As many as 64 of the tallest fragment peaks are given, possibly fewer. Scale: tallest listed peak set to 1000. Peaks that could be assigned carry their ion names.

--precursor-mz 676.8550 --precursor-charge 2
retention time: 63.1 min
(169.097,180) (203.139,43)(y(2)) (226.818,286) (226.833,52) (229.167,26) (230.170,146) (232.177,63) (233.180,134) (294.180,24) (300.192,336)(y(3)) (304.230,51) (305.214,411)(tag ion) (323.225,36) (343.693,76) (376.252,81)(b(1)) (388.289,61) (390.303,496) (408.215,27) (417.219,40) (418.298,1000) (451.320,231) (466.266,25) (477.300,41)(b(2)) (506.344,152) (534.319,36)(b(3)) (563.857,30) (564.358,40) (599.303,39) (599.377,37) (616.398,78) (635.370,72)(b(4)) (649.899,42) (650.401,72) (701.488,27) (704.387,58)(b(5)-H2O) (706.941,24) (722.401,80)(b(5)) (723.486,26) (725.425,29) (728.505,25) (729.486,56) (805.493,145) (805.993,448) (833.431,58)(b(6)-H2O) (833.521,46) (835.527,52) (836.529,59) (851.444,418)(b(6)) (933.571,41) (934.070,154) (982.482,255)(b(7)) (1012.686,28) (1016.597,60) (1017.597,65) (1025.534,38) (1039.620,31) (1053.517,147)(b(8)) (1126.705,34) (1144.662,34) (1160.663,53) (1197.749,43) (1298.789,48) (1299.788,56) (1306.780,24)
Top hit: [+304.2071]-ATGTSEMAPAL
Posterior probability: 0.99
Competing matches: none found
Mods: a TMTpro tag on the N-terminus
Formula: C51[13C]7H98N12[15N]2O20S
Backbone bonds with an ion: 9 of 10
Observed mass: 1351.695 Da
Stretches of unproven order: A10-L11

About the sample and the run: The sample was digested using trypsin. MS/MS acquired on Orbitrap Fusion Lumos.